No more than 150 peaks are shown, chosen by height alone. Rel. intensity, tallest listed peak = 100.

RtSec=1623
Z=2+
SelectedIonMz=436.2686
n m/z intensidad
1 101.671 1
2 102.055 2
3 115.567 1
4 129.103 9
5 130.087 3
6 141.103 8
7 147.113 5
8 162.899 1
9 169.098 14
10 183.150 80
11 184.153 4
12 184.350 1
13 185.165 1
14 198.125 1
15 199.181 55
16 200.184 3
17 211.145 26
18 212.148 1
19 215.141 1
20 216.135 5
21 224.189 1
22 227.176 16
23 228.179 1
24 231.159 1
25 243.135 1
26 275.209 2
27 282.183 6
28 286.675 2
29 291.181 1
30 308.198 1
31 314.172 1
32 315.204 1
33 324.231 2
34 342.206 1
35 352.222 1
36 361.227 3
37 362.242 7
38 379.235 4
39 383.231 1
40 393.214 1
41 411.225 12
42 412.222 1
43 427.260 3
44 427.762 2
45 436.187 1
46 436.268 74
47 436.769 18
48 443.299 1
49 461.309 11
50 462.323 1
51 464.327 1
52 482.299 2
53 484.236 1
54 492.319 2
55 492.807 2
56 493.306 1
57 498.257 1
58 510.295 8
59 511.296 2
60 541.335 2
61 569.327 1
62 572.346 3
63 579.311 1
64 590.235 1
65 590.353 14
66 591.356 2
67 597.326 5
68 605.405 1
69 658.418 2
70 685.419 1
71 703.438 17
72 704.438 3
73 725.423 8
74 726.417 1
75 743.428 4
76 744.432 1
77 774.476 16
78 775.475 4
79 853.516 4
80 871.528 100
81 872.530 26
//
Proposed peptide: PAIEVSKK (confidence 99%)
PTMs: none
Mass error: +5.9 ppm
Explained intensity: 62%
Bonds covered: 7 of 7
Specificity: one end was not made by the enzyme
Residues the ladder does not order: none
Peak annotations: imm. E 102.055; y1-H2O 129.103; y1-NH3 130.087; a2 141.103; y1 147.113; b2 169.098; y4 2+ 231.159; y2 275.209; b3 282.183; y5-H2O 2+ 286.675; int(AIE) 314.172; int(VSK) 315.204; int(IEV) 342.206; y6 2+ 352.222; y3 362.242; a4 383.231; b4-H2O 393.214; b4 411.225; p-H2O 2+ 427.260; p-H2O 2+ iso1 427.762; p 2+ 436.268; p 2+ iso1 436.769; y4-H2O 443.299; y4 461.309; a5 482.299; b5 510.295; b5 iso1 511.296; a6 569.327; y5-H2O 572.346; b6-H2O 579.311; y5 590.353; y5 iso1 591.356; b6 597.326; y6 703.438; y6 iso1 704.438; b7 725.423; y7 774.476; y7 iso1 775.475; p 871.528; p iso1 872.530

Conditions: The biological material was derived from Desulfofundulus sp. TPOSR. Recorded for this sample: strain: TPOSR (DSM 110707); genome: GCF_011393055.1; material: cells; treatment: lactate (20 mM) as electron donor; time: mid-exponential phase. Enzyme: trypsin. Spectra were acquired by HCD fragmentation; the instrument was Orbitrap Exploris 480.